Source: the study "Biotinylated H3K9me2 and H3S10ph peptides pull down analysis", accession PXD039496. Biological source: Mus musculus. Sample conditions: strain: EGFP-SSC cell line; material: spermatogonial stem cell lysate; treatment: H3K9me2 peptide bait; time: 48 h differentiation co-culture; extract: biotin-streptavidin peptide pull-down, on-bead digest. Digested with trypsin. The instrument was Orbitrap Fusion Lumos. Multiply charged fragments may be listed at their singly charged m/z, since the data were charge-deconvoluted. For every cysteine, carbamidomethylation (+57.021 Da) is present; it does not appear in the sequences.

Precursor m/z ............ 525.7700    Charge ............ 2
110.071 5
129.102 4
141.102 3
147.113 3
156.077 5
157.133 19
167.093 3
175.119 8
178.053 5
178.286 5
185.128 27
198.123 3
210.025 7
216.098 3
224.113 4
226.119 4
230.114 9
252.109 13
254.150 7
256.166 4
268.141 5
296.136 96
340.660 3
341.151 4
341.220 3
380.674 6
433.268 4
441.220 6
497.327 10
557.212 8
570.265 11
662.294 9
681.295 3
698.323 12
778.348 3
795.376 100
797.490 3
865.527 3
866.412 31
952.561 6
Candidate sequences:
1. ALAPQEHER (confidence 0.99)
Modified residues: none
Molecular formula: C44H71N15O15
Theoretical neutral mass: 1049.5254 Da
Cleavages seen: 6 of 8
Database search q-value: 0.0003
Source protein: 28S rRNA (cytosine-C(5))-methyltransferase (Nop2, Q922K7)
Organism: Mus musculus
Order taken from the database: A1-L2, H7-E8
Annotated peaks: H immonium (110.071), a(2) (157.133), y(1) (175.119), b(2) (185.128), int PQ-CO (198.123), int PQ (226.119), b(3) (256.166), y(5)-H2O²⁺ (340.660), y(5)-NH3²⁺ (341.151), y(3) (441.220), y(4) (570.265), y(5)-NH3 (681.295), y(5) (698.323), y(6)-NH3 (778.348), y(6) (795.376), y(7) (866.412)